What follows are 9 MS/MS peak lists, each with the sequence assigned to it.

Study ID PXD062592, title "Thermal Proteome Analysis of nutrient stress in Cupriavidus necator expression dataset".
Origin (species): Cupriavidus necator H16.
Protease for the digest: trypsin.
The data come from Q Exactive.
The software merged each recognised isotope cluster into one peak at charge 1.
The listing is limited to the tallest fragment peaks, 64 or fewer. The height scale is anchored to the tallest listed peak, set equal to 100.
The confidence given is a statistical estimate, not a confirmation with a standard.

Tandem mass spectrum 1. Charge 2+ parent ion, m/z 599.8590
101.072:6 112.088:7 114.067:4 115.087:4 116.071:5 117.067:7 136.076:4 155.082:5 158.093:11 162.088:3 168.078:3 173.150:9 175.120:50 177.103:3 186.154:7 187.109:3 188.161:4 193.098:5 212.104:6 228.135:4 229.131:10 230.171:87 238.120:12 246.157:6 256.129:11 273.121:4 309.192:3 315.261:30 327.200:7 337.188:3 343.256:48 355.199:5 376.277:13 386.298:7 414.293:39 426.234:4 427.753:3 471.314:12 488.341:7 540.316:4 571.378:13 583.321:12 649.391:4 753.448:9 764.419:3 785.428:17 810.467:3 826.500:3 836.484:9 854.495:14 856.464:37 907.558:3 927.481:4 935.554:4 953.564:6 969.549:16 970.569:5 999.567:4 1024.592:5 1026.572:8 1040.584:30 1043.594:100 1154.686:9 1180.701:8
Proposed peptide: (+229.16)-LAGQPGTVAR (prob. 0.99)
Mass error: +0.2 ppm
Cleavages seen: 7 of 9
Protein: Aerobic-type carbon monoxide dehydrogenase homolog, large subunit (coxL2, Q0KDS2)
Measured neutral mass: 1197.703 Da
Identified fragments:
101.072 → immonium Q
112.088 → immonium R-NH3
155.082 → int(PG)
158.093 → y1-NH3
175.120 → y1
229.131 → y2-NH3
230.171 → cleaved tag
238.120 → int(PGT-H2O)
246.157 → y2
256.129 → int(PGT)
315.261 → a1
343.256 → b1
355.199 → int(PGTV)
386.298 → a2
414.293 → b2
426.234 → int(PGTVA)
471.314 → b3
583.321 → y6-NH3
753.448 → b6
785.428 → y8
826.500 → a7
836.484 → b7-H2O
854.495 → b7
856.464 → y9
935.554 → b8-H2O
953.564 → b8

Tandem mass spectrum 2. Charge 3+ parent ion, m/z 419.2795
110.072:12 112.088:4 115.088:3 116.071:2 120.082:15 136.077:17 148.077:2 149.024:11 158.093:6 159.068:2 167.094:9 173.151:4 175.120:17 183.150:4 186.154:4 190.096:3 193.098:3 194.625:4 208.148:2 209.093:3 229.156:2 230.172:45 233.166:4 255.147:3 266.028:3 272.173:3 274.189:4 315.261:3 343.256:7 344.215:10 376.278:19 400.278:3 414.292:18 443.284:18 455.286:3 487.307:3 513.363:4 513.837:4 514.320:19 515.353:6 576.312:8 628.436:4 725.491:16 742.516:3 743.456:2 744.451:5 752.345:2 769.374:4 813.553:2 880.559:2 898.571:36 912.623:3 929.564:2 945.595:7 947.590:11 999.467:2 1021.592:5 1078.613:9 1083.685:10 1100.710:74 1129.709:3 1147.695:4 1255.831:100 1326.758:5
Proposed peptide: (+229.16)-NVAPIRK(+229.16) (prob. 0.85) or (+229.16)-NVAPLRK(+229.16) (prob. 0.10)
I/L variants: identical fragment masses.
Mass error: -0.9 ppm
Cleavages seen: 4 of 6
Measured neutral mass: 1254.817 Da
Identified fragments under the best match:
112.088 → immonium R-NH3
230.172 → cleaved tag
344.215 → b1
376.278 → y1
443.284 → b2
514.320 → b3
515.353 → y2-NH3
628.436 → y3-NH3
725.491 → y4-NH3
742.516 → y4
813.553 → y5
880.559 → b6
912.623 → y6
1255.831 → p

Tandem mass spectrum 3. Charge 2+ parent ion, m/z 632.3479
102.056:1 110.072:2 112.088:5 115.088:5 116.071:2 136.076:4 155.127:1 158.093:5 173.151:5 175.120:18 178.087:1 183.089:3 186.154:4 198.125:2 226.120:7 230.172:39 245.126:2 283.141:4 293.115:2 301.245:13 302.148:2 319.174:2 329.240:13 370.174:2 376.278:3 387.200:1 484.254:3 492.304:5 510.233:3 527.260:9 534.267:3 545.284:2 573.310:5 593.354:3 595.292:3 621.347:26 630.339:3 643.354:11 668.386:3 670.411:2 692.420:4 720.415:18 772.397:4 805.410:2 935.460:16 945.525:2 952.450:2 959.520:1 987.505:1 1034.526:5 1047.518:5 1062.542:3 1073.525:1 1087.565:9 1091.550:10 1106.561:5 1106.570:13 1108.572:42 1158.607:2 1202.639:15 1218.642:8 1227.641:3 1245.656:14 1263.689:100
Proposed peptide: (+229.16)-VYEVPQGSR (prob. 0.99)
Mass error: -0.7 ppm
Cleavages seen: 6 of 8
Protein: DNA gyrase subunit A (gyrA, Q0KDI5)
Measured neutral mass: 1262.681 Da
Identified fragments:
102.056 → immonium E
112.088 → immonium R-NH3
136.076 → immonium Y
158.093 → y1-NH3
175.120 → y1
230.172 → cleaved tag
245.126 → y2-NH3
283.141 → int(PQG)
301.245 → a1
302.148 → y3-NH3
319.174 → y3
329.240 → b1
370.174 → int(PQGS)
492.304 → b2
527.260 → y5-NH3
593.354 → a3
621.347 → b3
643.354 → y6
692.420 → a4
720.415 → b4
772.397 → y7
935.460 → y8
945.525 → b6
1263.689 → p

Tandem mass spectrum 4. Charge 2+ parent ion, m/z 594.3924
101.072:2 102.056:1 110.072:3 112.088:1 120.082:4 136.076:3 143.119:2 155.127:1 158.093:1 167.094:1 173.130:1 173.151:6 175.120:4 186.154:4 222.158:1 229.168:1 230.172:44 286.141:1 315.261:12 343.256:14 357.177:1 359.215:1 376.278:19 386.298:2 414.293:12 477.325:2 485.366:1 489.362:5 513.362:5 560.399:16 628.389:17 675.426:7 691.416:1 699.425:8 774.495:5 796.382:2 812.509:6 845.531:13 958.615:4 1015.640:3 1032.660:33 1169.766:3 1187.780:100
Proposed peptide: (+229.16)-IAVDAIK(+229.16) (prob. 0.99)
Mass error: +1.0 ppm
Cleavages seen: 6 of 6
Measured neutral mass: 1186.770 Da
Identified fragments:
230.172 → cleaved tag
286.141 → int(AVD)
315.261 → a1
343.256 → b1
357.177 → int(AVDA)
376.278 → y1
386.298 → a2
414.293 → b2
485.366 → a3
489.362 → y2
513.362 → b3
560.399 → y3
628.389 → b4
675.426 → y4
699.425 → b5
774.495 → y5
812.509 → b6
845.531 → y6
1187.780 → p

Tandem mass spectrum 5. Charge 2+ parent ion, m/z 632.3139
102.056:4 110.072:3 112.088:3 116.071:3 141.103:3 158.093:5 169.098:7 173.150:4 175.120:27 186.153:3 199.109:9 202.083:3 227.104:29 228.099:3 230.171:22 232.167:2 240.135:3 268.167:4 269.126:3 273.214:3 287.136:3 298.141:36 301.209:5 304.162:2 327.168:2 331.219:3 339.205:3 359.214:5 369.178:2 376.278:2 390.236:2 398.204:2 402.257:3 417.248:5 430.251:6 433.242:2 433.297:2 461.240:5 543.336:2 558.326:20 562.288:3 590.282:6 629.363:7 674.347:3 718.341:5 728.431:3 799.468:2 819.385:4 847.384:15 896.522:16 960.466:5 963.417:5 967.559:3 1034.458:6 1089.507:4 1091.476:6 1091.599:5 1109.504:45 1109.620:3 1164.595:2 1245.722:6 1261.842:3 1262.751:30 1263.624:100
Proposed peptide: (+229.16)-AEEAQAMER (prob. 0.90)
Mass error: +0.4 ppm
Cleavages seen: 4 of 8
Protein: Uncharacterized protein (H16_B1963, Q0JZS9)
Measured neutral mass: 1262.613 Da
Identified fragments:
102.056 → immonium E
112.088 → immonium R-NH3
158.093 → y1-NH3
175.120 → y1
230.171 → cleaved tag
273.214 → a1
287.136 → y2-NH3
301.209 → b1
304.162 → y2
402.257 → a2
430.251 → b2
960.466 → b7
963.417 → y8
1089.507 → b8
1263.624 → p

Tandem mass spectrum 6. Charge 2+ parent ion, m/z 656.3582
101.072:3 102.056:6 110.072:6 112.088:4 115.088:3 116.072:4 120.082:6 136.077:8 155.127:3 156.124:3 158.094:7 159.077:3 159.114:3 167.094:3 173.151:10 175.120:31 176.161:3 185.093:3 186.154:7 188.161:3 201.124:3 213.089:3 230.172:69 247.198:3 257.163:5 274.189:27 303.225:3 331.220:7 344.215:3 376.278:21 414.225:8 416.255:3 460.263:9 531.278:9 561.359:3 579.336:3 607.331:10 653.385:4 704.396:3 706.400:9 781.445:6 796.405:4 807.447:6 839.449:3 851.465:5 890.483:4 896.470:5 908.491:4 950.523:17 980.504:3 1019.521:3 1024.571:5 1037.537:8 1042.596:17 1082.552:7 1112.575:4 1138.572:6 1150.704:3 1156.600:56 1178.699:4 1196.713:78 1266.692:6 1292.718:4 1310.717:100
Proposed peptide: (+229.16)-TEFVTTEVR via the M+1 peak (prob. 0.90)
Cleavages seen: 8 of 8
Measured neutral mass: 1310.702 Da (M+1 peak)
Identified fragments:
102.056 → immonium E
112.088 → immonium R-NH3
120.082 → immonium F
158.094 → y1-NH3
175.120 → y1
230.172 → cleaved tag
257.163 → y2-NH3
274.189 → y2
303.225 → a1
331.220 → b1
460.263 → b2
579.336 → a3
607.331 → b3
704.396 → y6
706.400 → b4
807.447 → b5
851.465 → y7
890.483 → b6-H2O
908.491 → b6
980.504 → y8
1019.521 → b7-H2O
1037.537 → b7
1310.717 → p

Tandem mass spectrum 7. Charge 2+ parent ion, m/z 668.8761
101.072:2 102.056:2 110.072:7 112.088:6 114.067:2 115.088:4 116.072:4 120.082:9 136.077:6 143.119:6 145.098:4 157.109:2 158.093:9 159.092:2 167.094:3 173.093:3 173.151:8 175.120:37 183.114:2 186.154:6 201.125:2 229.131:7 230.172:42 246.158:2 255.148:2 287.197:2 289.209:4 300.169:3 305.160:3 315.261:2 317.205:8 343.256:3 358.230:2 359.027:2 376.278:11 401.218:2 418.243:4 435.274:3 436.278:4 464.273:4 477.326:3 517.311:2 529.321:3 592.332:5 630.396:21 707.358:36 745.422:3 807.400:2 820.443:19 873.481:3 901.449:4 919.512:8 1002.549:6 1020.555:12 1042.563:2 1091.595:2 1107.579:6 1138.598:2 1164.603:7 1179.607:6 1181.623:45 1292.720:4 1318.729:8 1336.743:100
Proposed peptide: (+229.16)-SFQDLVTAAR (prob. 0.99)
Mass error: +2.0 ppm
Cleavages seen: 9 of 9
Protein: Probable extra-cytoplasmic solute receptor (H16_B2439, Q0JYF3)
Measured neutral mass: 1335.738 Da
Identified fragments:
101.072 → immonium Q
112.088 → immonium R-NH3
120.082 → immonium F
157.109 → y1-H2O
158.093 → y1-NH3
175.120 → y1
229.131 → y2-NH3
230.172 → cleaved tag
246.158 → y2
289.209 → a1
300.169 → y3-NH3
317.205 → b1
401.218 → y4-NH3
418.243 → y4
436.278 → a2
464.273 → b2
517.311 → y5
592.332 → b3
630.396 → y6
707.358 → b4
745.422 → y7
820.443 → b5
873.481 → y8
919.512 → b6
1002.549 → b7-H2O
1020.555 → b7
1091.595 → b8
1336.743 → p

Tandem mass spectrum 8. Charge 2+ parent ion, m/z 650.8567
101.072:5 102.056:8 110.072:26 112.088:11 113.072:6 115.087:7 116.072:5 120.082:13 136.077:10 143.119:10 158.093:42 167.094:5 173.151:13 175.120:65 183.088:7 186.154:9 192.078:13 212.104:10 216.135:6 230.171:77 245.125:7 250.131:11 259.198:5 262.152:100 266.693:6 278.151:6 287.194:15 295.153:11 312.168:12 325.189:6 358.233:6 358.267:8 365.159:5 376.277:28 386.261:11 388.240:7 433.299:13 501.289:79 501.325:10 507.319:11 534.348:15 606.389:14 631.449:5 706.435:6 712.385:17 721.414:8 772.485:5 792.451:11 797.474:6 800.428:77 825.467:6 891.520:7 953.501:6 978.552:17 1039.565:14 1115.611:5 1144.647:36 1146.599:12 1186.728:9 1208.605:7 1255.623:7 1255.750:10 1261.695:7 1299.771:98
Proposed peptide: (+229.16)-GVDPNLVDSR (prob. 0.99)
Mass error: +0.2 ppm
Cleavages seen: 7 of 9
Measured neutral mass: 1299.699 Da
Identified fragments:
112.088 → immonium R-NH3
158.093 → y1-NH3
175.120 → y1
212.104 → int(PN)
230.171 → cleaved tag
245.125 → y2-NH3
259.198 → a1
262.152 → y2
287.194 → b1
325.189 → int(PNL)
358.267 → a2
386.261 → b2
501.289 → b3
712.385 → b5
797.474 → a6
800.428 → y7
825.467 → b6
1039.565 → b8

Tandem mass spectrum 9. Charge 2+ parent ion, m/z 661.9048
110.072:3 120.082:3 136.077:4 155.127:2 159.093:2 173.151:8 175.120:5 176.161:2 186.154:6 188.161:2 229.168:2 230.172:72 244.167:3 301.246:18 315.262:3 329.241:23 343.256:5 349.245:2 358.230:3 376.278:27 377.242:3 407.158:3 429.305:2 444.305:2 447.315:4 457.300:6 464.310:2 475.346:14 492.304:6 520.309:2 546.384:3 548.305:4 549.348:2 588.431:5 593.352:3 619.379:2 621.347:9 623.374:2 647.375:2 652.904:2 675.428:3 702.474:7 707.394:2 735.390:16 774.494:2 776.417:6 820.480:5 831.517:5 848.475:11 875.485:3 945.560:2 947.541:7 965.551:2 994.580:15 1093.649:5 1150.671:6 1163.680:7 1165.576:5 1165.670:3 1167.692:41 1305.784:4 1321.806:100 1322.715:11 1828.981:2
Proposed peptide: (+229.16)-VYENIVK(+229.16) (prob. 0.99)
Mass error: -4.6 ppm
Cleavages seen: 6 of 6
Protein: DNA-directed RNA polymerase subunit beta (rpoB, Q0K606)
Measured neutral mass: 1321.795 Da
Identified fragments:
136.077 → immonium Y
230.172 → cleaved tag
301.246 → a1
329.241 → b1
376.278 → y1
407.158 → int(YEN)
464.310 → a2
475.346 → y2
492.304 → b2
588.431 → y3
593.352 → a3
621.347 → b3
652.904 → p-H2O 2+
702.474 → y4
707.394 → a4
735.390 → b4
820.480 → a5
831.517 → y5
848.475 → b5
947.541 → b6
994.580 → y6